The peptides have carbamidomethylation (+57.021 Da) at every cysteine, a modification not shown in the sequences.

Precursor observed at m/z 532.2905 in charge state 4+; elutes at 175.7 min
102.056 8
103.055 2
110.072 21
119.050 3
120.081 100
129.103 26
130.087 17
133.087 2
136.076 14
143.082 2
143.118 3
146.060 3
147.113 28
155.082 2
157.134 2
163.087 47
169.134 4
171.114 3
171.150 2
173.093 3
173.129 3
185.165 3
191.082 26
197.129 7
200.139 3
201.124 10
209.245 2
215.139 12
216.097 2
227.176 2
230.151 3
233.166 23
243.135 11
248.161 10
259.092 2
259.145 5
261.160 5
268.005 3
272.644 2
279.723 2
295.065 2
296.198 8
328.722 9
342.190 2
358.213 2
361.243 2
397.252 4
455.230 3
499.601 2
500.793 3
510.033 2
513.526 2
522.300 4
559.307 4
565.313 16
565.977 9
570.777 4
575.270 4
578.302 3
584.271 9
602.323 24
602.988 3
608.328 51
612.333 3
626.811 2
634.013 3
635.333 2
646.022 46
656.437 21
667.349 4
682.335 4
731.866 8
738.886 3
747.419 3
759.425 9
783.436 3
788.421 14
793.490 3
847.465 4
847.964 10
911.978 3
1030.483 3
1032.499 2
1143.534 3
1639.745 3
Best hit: [+43.0058]-FLEEATRVSQEHPVVLTK, probability 99%
Modified residues: carbamylation on the N-terminus; Mass error: +7.6 ppm; Explained intensity: 66%; Cleavages seen: 10 of 17; Organism: Homo sapiens; Observed mass: 2125.133 Da
Matched peaks: imm. F at 120.081, y16^3+ at 608.328, a1 at 163.087, y17^3+ at 646.022, y1 at 147.113, b1 at 191.082, y1-H2O at 129.103, y6 at 656.437, imm. H at 110.072, y1-NH3 at 130.087, y15^3+ at 565.313, int. LT at 215.139, int. LE at 243.135, y2 at 248.161, y6^2+ at 328.722, int. PVV at 296.198, imm. E at 102.056, int. PV at 197.129, y15^2+ at 847.465, int. PV-CO at 169.134, y14^3+ at 522.300, y7^2+ at 397.252, int. AT at 173.093, y13^2+ at 747.419, y7 at 793.490, y2-H2O at 230.151, int. EE at 259.092, int. AT-H2O at 155.082, y3 at 361.243, int. SQ at 216.097

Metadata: This one is from Homo sapiens. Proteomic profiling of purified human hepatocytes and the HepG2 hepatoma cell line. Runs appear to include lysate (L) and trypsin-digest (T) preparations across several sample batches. Sample conditions: method: Q Exactive, LC-MS/MS. Protease used: trypsin. Method used for fragmentation: HCD.